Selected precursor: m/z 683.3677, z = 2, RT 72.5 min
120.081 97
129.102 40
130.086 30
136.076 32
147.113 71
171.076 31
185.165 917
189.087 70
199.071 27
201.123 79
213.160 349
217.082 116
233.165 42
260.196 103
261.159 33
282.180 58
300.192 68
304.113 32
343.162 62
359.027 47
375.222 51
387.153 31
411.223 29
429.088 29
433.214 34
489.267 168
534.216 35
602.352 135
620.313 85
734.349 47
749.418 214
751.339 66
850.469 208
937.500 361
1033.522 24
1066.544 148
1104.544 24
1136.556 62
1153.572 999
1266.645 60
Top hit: VLSESTFLNDLK
Conf.: 0.99
Modifications: none
Calculated monoisotopic mass: 1364.7187 Da
Matched intensity: 91%
Backbone bonds with an ion: 11 of 11
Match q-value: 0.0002
What each peak is: y1 = 147.11, y2 = 260.20, y3 = 375.22, y4 = 489.27, y5 = 602.35, y6 = 749.42, y7 = 850.47, y8 = 937.50, y9 = 1066.54, y10 = 1153.57, y11 = 1266.65, b2 = 213.16, b3 = 300.19, y1-H2O = 129.10, y1-NH3 = 130.09, y10-NH3 = 1136.56, b3-H2O = 282.18, b4-H2O = 411.22, a2 = 185.17, internal ST-H2O = 171.08, internal ST = 189.09, internal SE-H2O = 199.07, internal LS = 201.12, internal SE = 217.08, internal FL-CO = 233.17, internal FL = 261.16, internal SES = 304.11, internal LND = 343.16, immonium F = 120.08

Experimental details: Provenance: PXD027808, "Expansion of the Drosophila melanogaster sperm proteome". The sample was taken from Drosophila melanogaster. Conditions of this sample: strain: w1118; material: sperm from seminal vesicles; time: 7 days old; medium: cornmeal medium. Enzyme: trypsin. Source instrument: Q Exactive.